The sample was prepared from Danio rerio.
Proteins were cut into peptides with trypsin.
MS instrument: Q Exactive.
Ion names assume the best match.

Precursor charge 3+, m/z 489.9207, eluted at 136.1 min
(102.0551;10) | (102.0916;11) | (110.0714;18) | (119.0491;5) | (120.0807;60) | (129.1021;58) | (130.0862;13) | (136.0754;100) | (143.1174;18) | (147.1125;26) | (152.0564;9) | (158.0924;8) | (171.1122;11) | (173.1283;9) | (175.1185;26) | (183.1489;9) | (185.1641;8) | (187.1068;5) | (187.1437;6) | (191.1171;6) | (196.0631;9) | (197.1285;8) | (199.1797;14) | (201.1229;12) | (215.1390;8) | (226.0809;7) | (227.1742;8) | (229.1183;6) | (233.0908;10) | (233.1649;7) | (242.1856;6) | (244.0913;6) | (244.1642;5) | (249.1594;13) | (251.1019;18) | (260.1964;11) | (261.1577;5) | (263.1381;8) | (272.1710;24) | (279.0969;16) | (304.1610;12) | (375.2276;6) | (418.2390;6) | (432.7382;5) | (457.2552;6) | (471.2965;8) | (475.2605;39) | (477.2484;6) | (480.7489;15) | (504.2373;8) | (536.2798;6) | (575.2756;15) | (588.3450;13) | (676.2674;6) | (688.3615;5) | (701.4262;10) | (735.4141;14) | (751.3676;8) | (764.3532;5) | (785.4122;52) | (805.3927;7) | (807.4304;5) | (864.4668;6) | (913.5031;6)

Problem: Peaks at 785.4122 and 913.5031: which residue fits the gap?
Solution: The separation is 128.0909, consistent with lysine (K) at residue mass 128.0950.

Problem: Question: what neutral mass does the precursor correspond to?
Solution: 1466.740 Da. Working: subtract the proton mass 1.00728 from the m/z, then multiply by 3.

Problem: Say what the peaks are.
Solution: 102.0551 [Imm-E]; 136.0754 [Imm-Y]; 158.0924 [y1-NH3+]; 175.1185 [y1+]; 251.1019 [a2+]; 279.0969 [b2+]; 304.1610 [y2+]; 457.2552 [y8++]; 504.2373 [y4+]; 575.2756 [y5+]; 688.3615 [y6+]; 785.4122 [y7+]; 913.5031 [y8+]

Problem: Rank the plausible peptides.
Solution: YDYLKPIAAEER (confidence 0.99)